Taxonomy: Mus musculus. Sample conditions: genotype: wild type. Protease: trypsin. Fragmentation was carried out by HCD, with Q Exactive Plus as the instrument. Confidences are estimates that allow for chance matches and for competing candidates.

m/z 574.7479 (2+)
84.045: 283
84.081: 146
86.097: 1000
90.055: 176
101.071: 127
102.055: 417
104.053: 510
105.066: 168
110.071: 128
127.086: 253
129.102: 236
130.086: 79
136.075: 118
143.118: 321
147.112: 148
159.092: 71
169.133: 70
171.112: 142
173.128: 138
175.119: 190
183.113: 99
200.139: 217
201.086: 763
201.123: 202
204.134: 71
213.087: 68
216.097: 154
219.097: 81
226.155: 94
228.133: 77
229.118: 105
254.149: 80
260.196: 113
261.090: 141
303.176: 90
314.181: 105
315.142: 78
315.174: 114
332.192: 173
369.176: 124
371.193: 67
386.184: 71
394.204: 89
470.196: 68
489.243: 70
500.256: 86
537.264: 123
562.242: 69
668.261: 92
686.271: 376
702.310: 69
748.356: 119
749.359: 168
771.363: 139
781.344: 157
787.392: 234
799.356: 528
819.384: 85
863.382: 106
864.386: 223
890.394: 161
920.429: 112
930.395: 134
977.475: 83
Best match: ASSHSTDLMEA
ID confidence: confident, 99%
Mods: none
Calculated monoisotopic mass: 1147.4816 Da
Precursor mass error: -0.3 ppm
Explained intensity: 44%
Bond coverage: 5 of 10
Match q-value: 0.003
Source protein: Isoform M1 of Pyruvate kinase PKM (Pkm, P52480-2)
Location: 401-411
Observed mass: 1147.481 Da
Fragment matches: 84.045 (imm(E-H2O)), 86.097 (imm(L/I)), 90.055 (y1), 102.055 (imm(E)), 104.053 (imm(M)), 110.071 (imm(H)), 201.086 (y2-H2O), 219.097 (y2), 470.196 (b5), 668.261 (b7-H2O), 686.271 (b7), 771.363 (a8), 781.344 (b8-H2O), 799.356 (b8), 930.395 (b9)